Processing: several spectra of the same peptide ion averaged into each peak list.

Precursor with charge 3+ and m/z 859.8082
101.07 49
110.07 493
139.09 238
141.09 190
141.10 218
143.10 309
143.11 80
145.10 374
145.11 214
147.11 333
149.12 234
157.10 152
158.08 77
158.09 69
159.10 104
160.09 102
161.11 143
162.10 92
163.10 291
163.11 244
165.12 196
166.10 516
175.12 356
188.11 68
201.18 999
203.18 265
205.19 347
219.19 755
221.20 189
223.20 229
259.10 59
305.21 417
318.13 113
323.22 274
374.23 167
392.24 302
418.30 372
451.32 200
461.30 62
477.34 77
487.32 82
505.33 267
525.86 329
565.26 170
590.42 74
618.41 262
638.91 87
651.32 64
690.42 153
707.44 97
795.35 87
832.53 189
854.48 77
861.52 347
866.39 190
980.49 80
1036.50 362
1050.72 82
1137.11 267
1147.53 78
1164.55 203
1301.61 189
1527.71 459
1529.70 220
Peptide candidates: {"[iTRAQ8plex]-SLLK[iTRAQ8plex]PEHQGLATEVMC[Carbamidomethyl]R": "99%"}
Modified residues: an iTRAQ 8-plex tag on the N-terminus, an iTRAQ 8-plex tag on K4 and carbamidomethylation on C16
Chemical formula: C97[13C]14H189N31[15N]2O32S2
Share of listed intensity explained: 35%
Cleavages seen: 11 of 16
Source protein: Selenide, water dikinase (selD, P16456)
Assigned peaks:
immonium H 110.07
y13+ 1527.71
intact tag 305.21
y9+ 1036.50
y1+ 175.12
b4++ 525.86
b1+ 392.24
b2+ 505.33
b3+ 618.41
y10+ 1164.55
y7+ 866.39
y11+ 1301.61
y4+ 565.26
y2-NH3+ 318.13
b7++ 707.44
y6+ 795.35
b6++ 638.91
b4+ 1050.72
b2-H2O+ 487.32
y14++ 980.49
y10-NH3+ 1147.53
a2+ 477.34
a3+ 590.42
y1-NH3+ 158.09
y11++ 651.32
immonium Q 101.07

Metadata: The biological material was derived from Escherichia coli. Fragmentation = HCD.